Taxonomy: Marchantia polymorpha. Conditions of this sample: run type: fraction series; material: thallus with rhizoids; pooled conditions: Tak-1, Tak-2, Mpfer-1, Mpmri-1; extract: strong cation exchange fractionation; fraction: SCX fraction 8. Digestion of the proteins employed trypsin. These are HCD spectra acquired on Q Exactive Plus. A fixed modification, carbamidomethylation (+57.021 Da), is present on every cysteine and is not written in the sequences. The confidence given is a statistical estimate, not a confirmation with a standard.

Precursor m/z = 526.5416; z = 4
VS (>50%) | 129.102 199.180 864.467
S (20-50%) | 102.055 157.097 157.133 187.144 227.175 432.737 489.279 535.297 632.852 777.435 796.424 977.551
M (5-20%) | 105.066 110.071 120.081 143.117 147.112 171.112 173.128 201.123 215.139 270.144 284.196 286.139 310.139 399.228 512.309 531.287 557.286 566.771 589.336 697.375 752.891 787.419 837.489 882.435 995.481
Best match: IIGVEPTESSILSGGKPGPHK (prob. 99%)
Theoretical neutral mass: 2102.1372 Da
Precursor error: +0.1 ppm
Share of listed intensity explained: 77%
Bond coverage: 11 of 20
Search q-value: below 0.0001
Source protein: Cysteine synthase (AXG93_4510s1100, A0A176WGR1)
Location: 384-404
Organism: Marchantia polymorpha
Residues the ladder does not order: V4-E5, P6-T7, S10-I11, G14-K16, P17-H20
Interpreted peaks:
m/z 102.055: E immonium
m/z 110.071: H immonium
m/z 129.102: y1-H2O
m/z 143.117: internal IG-CO
m/z 147.112: y1
m/z 157.097: internal GV
m/z 171.112: internal IG
m/z 173.128: internal SI-CO
m/z 199.180: a2
m/z 201.123: internal SI
m/z 227.175: b2
m/z 284.196: b3
m/z 286.139: internal GVE
m/z 432.737: y9^2+
m/z 489.279: y10^2+
m/z 512.309: b5
m/z 531.287: y16^3+
m/z 535.297: y5
m/z 589.336: y12^2+
m/z 632.852: y13^2+
m/z 697.375: y14^2+
m/z 777.435: y8
m/z 787.419: y16-H2O^2+
m/z 796.424: y16^2+
m/z 864.467: y9
m/z 977.551: y10